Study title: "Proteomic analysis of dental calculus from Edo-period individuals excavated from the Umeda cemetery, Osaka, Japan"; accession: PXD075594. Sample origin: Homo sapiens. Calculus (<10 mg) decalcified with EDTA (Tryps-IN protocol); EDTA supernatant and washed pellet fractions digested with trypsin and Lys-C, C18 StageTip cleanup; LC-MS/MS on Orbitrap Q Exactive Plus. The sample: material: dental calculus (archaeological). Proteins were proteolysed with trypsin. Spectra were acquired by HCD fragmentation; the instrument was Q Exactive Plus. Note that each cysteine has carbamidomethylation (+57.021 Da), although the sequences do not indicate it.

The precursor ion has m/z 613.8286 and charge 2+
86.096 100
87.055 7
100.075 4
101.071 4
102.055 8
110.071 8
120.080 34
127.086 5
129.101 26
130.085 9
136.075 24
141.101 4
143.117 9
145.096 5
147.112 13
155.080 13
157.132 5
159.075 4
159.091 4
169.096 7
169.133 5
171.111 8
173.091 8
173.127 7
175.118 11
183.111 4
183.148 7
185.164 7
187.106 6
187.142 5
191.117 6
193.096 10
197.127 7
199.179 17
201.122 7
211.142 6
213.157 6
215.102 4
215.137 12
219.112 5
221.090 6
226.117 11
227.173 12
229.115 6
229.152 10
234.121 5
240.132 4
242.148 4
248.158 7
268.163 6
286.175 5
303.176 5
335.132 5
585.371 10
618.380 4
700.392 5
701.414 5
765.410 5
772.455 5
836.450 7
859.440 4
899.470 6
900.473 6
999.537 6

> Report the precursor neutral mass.
The expression (m/z − 1.00728) × 2 evaluates to 1225.643 Da.

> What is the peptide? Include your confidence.
ATAFAM[Oxidation]LSLGTK, 0.99

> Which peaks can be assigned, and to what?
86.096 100 Imm-L/I
87.055 7 ?
100.075 4 ?
101.071 4 ?
102.055 8 ?
110.071 8 ?
120.080 34 Imm-F
127.086 5 ?
129.101 26 y_1-H2O
130.085 9 y_1-NH3
136.075 24 ?
141.101 4 ?
143.117 9 ?
145.096 5 a_2
147.112 13 y_1
155.080 13 b_2-H2O
157.132 5 ?
159.075 4 ?
159.091 4 ?
169.096 7 ?
169.133 5 ?
171.111 8 ?
173.091 8 b_2
173.127 7 ?
175.118 11 ?
183.111 4 ?
183.148 7 ?
185.164 7 ?
187.106 6 ?
187.142 5 ?
191.117 6 ?
193.096 10 ?
197.127 7 ?
199.179 17 ?
201.122 7 ?
211.142 6 ?
213.157 6 ?
215.102 4 ?
215.137 12 ?
219.112 5 ?
221.090 6 ?
226.117 11 b_3-H2O
227.173 12 ?
229.115 6 ?
229.152 10 ?
234.121 5 ?
240.132 4 ?
242.148 4 ?
248.158 7 y_2
268.163 6 ?
286.175 5 ?
303.176 5 ?
335.132 5 ?
585.371 10 ?
618.380 4 y_6
700.392 5 ?
701.414 5 y_7-CH4SO
765.410 5 y_7
772.455 5 y_8-CH4SO
836.450 7 y_8
859.440 4 ?
899.470 6 ?
900.473 6 ?
999.537 6 ?

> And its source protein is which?
Alpha-1-antitrypsin (SERPINA1, P01009), residues 82 to 93.

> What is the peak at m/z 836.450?
You are looking at y_8 at m/z 836.450, which corresponds to the last 8 residues (AMLSLGTK), charge 1+.

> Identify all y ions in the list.
y1, y2, y6, y7 and y8.

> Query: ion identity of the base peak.
The ion Imm-L/I gives the peak at m/z 86.096; it corresponds to the immonium ion of leucine or isoleucine.